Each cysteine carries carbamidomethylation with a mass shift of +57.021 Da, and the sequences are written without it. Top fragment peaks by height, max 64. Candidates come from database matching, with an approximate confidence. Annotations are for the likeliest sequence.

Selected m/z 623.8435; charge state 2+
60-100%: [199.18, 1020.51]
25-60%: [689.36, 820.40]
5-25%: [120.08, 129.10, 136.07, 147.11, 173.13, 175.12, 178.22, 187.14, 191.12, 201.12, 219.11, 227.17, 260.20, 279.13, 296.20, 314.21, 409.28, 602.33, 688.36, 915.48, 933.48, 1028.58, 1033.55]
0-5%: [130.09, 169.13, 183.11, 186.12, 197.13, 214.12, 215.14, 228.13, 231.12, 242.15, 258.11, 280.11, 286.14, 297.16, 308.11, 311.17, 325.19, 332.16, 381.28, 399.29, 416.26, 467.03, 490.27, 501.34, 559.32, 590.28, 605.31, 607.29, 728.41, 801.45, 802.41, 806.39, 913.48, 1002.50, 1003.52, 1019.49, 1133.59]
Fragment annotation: 175.12 [y1]; 416.26 [y3]; 602.33 [y5]; 689.36 [y6]; 820.40 [y7]; 933.48 [y8]; 1020.51 [y9]; 1133.59 [y10]; 227.17 [b2]; 314.21 [b3]; 1002.50 [y9-H2O]; 296.20 [b3-H2O]; 409.28 [b4-H2O]; 199.18 [a2]; 173.13 [int(IS-CO)]; 183.11 [int(IS-H2O)]; 201.12 [int(IS)]; 242.15 [int(LQ)]; 332.16 [int(SLM)]
Matches:
1) LISLMSGELQR, almost certain
Molecular formula: C53H95N15O17S
Mass error: -2.1 ppm
Share of listed intensity explained: 64%
Bond coverage: 8 of 10
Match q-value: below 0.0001
Protein's organism: Homo sapiens
Observed mass: 1245.672 Da

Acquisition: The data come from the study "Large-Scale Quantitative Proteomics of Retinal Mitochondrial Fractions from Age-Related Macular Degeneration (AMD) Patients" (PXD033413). Organism of origin: Homo sapiens. Sample conditions: material: retinal pigment epithelium, organelle-enriched fraction; clinical group: early AMD (Minnesota Grading System stage 2). Digestion: trypsin. Run on Orbitrap Fusion Lumos.